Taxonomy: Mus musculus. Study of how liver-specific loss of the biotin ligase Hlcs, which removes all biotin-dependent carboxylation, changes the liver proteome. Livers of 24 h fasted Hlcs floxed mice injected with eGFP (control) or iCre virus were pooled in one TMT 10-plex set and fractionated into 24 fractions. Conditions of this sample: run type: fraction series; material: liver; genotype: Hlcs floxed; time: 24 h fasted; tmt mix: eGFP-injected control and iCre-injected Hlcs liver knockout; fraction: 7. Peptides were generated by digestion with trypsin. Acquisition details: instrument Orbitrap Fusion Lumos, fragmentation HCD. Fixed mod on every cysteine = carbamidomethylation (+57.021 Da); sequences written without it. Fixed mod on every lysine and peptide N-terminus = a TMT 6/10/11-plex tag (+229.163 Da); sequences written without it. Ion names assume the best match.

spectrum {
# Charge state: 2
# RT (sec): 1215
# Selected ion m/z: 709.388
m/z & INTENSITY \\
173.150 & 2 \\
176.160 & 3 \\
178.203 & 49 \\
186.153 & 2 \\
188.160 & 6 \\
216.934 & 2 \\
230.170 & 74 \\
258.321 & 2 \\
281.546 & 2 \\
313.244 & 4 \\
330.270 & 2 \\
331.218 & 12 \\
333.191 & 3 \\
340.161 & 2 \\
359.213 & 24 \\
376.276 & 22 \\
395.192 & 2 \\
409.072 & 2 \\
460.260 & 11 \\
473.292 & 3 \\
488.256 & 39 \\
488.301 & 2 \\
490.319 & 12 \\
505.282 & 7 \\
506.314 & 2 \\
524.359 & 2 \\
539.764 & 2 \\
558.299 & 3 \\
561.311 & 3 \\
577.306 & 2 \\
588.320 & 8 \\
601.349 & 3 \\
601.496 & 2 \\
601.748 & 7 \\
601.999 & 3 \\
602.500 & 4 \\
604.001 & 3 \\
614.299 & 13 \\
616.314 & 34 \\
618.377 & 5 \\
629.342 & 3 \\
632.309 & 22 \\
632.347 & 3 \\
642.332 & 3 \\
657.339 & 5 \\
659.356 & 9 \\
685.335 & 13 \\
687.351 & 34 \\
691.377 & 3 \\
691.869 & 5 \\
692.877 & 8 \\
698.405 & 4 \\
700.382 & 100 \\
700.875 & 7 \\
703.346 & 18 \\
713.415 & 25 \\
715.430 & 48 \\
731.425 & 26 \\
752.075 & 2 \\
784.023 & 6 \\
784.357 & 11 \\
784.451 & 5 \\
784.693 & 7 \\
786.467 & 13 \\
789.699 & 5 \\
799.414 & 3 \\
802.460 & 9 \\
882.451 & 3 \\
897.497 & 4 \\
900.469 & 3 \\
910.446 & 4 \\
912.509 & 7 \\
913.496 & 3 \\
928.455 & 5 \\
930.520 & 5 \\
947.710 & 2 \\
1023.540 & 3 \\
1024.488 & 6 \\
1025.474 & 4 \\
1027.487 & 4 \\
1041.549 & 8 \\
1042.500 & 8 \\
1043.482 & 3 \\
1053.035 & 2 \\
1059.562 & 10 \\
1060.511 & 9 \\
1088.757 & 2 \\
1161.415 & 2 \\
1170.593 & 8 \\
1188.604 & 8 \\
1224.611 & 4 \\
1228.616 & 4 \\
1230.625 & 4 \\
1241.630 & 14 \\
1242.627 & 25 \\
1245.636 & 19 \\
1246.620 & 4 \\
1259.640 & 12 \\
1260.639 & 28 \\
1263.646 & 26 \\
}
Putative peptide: no reliable match